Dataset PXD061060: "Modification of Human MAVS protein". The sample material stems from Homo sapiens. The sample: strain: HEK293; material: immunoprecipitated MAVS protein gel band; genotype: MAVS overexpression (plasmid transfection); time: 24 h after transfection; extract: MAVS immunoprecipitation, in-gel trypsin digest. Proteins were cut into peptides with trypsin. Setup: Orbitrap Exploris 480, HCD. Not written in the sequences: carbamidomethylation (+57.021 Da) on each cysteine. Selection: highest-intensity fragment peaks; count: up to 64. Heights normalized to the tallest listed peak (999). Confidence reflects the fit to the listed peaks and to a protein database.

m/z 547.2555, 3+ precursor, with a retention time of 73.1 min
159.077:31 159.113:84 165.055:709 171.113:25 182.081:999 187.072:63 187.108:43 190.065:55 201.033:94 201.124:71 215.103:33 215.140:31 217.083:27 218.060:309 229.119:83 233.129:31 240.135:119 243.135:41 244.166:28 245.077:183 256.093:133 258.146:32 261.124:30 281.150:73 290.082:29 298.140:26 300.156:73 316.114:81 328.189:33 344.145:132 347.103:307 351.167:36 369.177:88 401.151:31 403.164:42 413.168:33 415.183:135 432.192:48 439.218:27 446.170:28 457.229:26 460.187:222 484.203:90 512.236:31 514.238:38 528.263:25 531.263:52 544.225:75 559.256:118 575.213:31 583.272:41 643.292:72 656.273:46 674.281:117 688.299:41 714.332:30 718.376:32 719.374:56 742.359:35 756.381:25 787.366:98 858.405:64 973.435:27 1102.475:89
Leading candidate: GCELVDLADEVASVY
Estimated confidence: confident, 99%
PTMs: only the fixed ones
Explained intensity: 68%
Protein match: Mitochondrial antiviral-signaling protein (MAVS, Q7Z434)
Neutral mass: 1638.745 Da
Peptide ends: one end was not made by the enzyme
Peak identities:
y1	182.081
y2	281.150
y4	439.218
b2	218.060
b3	347.103
b4	460.187
b5	559.256
b6	674.281
b7	787.366
b8	858.405
b9	973.435
b10	1102.475
b6-H2O	656.273
a2	190.065
a4	432.192
a5	531.263
internal AS	159.077
internal SV-CO	159.113
internal VA	171.113
internal AD	187.072
internal SV	187.108
internal DL-CO	201.124
internal VD	215.103
internal EL-CO	215.140
internal DE-CO	217.083
internal DL	229.119
internal VAS-H2O	240.135
internal EL	243.135
internal DE	245.077
internal VAS	258.146
internal CE	290.082
internal DLA	300.156
internal ADE	316.114
internal LVD	328.189
internal DEV	344.145
internal CEL	403.164
internal DLAD	415.183
internal ELVD	457.229